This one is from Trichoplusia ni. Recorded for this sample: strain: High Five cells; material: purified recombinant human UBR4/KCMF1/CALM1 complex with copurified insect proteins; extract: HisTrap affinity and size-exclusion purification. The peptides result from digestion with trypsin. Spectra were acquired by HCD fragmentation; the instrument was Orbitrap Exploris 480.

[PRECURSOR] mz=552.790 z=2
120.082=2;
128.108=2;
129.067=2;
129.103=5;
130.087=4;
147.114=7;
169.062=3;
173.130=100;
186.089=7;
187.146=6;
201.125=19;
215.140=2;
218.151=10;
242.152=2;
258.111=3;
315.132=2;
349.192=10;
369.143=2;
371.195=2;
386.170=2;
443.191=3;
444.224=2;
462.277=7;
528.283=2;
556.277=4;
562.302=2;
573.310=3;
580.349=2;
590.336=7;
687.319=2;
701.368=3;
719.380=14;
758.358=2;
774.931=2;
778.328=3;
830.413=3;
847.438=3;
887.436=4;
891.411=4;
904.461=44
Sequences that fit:
  SLGQEQLMAK | confident, 99%
Monoisotopic mass: 1103.5645 Da | Explained intensity: 86% | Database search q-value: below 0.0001 | From protein: ubiquitinyl hydrolase 1 (LOC113492721, A0A7E5VD15) | Taxon: Trichoplusia ni | Precursor neutral mass: 1103.565 Da
Labelled peaks:
129.103  y1-H2O
130.087  y1-NH3
147.114  y1
173.130  a2
186.089  internal GQ
201.125  b2
218.151  y2
242.152  internal QL
258.111  internal QE
315.132  internal GQE
349.192  y3
371.195  internal EQL
386.170  internal QEQ
443.191  internal GQEQ
444.224  y8-NH3 2+
462.277  y4
573.310  y5-NH3
590.336  y5
701.368  y6-H2O
719.380  y6
830.413  y7-NH3
847.438  y7
887.436  b8
904.461  y8